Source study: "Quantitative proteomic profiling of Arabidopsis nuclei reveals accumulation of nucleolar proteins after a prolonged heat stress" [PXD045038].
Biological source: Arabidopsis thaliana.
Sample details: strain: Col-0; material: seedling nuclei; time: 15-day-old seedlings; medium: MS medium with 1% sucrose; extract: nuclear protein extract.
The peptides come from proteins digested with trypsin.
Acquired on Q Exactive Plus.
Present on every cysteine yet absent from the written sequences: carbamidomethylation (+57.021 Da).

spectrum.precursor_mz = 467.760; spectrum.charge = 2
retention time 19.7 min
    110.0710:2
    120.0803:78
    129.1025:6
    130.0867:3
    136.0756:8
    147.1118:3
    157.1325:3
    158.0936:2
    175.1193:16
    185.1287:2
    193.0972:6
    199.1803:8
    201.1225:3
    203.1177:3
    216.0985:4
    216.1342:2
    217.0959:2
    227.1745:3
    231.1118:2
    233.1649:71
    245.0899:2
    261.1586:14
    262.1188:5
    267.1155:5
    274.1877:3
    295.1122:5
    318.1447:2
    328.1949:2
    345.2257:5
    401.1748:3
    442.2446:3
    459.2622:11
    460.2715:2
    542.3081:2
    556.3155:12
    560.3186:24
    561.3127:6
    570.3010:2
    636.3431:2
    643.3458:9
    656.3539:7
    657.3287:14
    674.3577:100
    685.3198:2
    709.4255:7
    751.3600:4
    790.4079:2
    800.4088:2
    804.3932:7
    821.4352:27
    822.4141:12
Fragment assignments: 175.1193 -> y1+ +R, 274.1877 -> y2+ +V, 345.2257 -> y3+ +A, 459.2622 -> y4+ +N, 560.3186 -> y5+ +T, 674.3577 -> y6+ +N, 821.4352 -> y7+ +F, 261.1586 -> b2+ +LF, 158.0936 -> y1-NH3+, 328.1949 -> y3-NH3+, 442.2446 -> y4-NH3+, 542.3081 -> y5-H2O+, 656.3539 -> y6-H2O+, 657.3287 -> y6-NH3+, 804.3932 -> y7-NH3+, 233.1649 -> a2+, 216.0985 -> int. NT, 262.1188 -> int. FN, 120.0803 -> immonium F
Assignment: LFNTNAVR - high, 99%
Modifications: none
Formula: C41H67N13O12
Explained intensity: 75%
From protein: 23.6 kDa heat shock protein, mitochondrial (HSP23.6, Q96331)
Taxon: Arabidopsis thaliana